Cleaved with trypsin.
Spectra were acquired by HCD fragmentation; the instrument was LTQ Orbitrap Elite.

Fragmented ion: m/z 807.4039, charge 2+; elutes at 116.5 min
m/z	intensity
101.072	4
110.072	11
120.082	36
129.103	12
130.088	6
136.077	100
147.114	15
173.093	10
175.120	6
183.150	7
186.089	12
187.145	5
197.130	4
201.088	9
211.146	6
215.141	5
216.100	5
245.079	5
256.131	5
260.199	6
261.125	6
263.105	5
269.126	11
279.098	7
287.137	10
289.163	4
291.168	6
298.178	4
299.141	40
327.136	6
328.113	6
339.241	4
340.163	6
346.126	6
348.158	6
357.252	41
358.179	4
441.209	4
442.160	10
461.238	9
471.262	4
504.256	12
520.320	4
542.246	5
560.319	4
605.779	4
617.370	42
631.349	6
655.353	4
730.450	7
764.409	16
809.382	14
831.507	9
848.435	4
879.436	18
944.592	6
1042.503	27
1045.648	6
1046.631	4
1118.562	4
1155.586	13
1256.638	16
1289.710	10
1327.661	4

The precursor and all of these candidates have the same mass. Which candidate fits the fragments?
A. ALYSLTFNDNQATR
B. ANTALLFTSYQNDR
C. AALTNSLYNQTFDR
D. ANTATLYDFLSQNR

D - ANTATLYDFLSQNR.

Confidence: 0.99
Ions assigned:
- imm(Y), 136.077
- imm(F), 120.082
- y8, 1042.503
- y7, 879.436
- y6, 764.409
- y10, 1256.638
- y9, 1155.586
- y4, 504.256
- b2, 186.089
- b3-H2O, 269.126
- int(TA), 173.093
- b3, 287.137
- int(YD), 279.098
- b4-H2O, 340.163
- y1, 175.120
- int(NT), 216.100
- int(TL-CO), 187.145
- int(TL), 215.141
- int(DF), 263.105
- imm(Q), 101.072
- b5-H2O, 441.209
- y11, 1327.661
- y2, 289.163
- int(TL-H2O), 197.130